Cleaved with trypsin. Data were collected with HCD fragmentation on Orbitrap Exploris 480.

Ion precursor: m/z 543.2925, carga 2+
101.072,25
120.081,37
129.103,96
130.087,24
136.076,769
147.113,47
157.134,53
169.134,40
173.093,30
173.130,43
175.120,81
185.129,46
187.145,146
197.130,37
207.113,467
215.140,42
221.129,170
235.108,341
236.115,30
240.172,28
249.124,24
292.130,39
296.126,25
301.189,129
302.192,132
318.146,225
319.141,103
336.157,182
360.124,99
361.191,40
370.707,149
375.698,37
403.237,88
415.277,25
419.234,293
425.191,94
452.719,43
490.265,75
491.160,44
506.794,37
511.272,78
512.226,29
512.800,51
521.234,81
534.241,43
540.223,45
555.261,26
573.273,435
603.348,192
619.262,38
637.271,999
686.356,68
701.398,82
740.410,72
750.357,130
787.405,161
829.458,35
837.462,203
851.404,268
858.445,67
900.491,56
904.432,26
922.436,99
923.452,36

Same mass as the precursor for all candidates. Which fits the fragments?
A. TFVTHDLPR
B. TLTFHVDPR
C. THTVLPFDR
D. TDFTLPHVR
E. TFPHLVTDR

Pick E, TFPHLVTDR. Matches among the b and y ions: 4 for A, 2 for B, 1 for C, 1 for D and 8 for E.

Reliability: firm
Peaks accounted for:
175.120,y(1)
490.265,y(4)
603.348,y(5)
740.410,y(6)
370.707,y(6)(2+)
837.462,y(7)
419.234,y(7)(2+)
249.124,b(2)
221.129,a(2)
120.081,immonium F
Probable second peptide in the scan: YATLPDM[Oxidation]MK (2+, m/z 543.26): y(1) 147.113, b(2) 235.108, b(3) 336.157, y(3) 425.191, y(5) 637.271, y(6) 750.357, y(7) 851.404, y(8) 922.436